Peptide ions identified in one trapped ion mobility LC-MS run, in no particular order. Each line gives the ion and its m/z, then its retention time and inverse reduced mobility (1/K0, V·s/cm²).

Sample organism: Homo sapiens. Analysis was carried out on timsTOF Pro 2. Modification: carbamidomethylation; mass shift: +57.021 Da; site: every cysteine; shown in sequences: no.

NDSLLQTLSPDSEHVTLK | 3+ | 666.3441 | 71.9 min | 0.911
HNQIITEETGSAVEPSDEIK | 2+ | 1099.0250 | 54.7 min | 1.236
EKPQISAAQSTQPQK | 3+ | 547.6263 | 27.4 min | 0.884